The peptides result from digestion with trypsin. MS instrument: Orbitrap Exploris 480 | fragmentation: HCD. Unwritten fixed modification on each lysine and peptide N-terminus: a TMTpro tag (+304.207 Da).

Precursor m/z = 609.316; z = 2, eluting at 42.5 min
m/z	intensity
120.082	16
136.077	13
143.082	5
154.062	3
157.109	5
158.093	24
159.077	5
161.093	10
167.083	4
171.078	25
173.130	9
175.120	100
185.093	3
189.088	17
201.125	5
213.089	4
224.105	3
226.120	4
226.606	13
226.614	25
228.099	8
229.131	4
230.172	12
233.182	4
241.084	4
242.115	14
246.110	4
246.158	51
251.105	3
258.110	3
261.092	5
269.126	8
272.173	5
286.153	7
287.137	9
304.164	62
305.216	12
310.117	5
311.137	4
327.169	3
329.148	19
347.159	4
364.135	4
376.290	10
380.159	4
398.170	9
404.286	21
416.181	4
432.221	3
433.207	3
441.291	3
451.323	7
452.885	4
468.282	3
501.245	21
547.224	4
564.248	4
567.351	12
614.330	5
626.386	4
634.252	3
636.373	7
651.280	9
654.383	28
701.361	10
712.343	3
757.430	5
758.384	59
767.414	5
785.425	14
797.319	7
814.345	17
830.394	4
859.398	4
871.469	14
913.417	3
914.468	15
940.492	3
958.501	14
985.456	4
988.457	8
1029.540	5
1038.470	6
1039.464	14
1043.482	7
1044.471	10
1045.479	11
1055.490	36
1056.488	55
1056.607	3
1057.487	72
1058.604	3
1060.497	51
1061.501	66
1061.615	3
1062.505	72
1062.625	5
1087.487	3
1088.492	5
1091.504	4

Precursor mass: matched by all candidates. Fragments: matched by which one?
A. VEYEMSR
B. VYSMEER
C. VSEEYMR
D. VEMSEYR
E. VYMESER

Best fit: B

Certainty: 0.99
Peak labels:
136.077	imm Y
157.109	y1-H2O
158.093	y1-NH3
175.120	y1
286.153	y2-H2O
287.137	y2-NH3
304.164	y2
305.216	cleaved tag
376.290	a1
404.286	b1
416.181	y3-NH3
433.207	y3
547.224	y4-NH3
564.248	y4
567.351	b2
626.386	a3
634.252	y5-NH3
636.373	b3-H2O
651.280	y5
654.383	b3
757.430	a4
767.414	b4-H2O
785.425	b4
797.319	y6-NH3
814.345	y6
914.468	b5